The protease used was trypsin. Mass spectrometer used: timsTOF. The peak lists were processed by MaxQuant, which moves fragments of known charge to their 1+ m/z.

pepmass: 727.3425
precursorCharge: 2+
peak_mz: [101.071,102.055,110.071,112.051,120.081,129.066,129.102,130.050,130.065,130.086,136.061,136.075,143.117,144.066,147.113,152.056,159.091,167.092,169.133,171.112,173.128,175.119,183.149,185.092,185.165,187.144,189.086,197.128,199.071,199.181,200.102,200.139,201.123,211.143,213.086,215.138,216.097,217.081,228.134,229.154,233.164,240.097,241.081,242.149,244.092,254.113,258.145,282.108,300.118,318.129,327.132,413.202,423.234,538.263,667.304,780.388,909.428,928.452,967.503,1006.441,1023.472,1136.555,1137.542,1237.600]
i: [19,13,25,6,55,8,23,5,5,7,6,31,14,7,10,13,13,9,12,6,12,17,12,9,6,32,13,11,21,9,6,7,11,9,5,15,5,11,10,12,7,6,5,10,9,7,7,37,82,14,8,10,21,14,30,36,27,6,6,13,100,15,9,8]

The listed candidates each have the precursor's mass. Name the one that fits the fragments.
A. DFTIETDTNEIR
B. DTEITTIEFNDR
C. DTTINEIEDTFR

Result: C, DTTINEIEDTFR. b and y ions matched to peaks: 1 for A, 3 for B and 11 for C.

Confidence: firm
Fragment matches: 175.119 y1, 423.234 y3, 538.263 y4, 667.304 y5, 780.388 y6, 909.428 y7, 1023.472 y8, 1136.555 y9, 1237.600 y10, 217.081 b2, 318.129 b3, 1006.441 y8-NH3, 199.071 b2-H2O, 300.118 b3-H2O, 413.202 b4-H2O, 189.086 a2, 187.144 int(TI-CO), 197.128 int(TI-H2O), 200.139 int(IN-CO), 215.138 int(TI), 216.097 int(NE-CO), 228.134 int(IN), 244.092 int(NE), 102.055 imm E, 120.081 imm F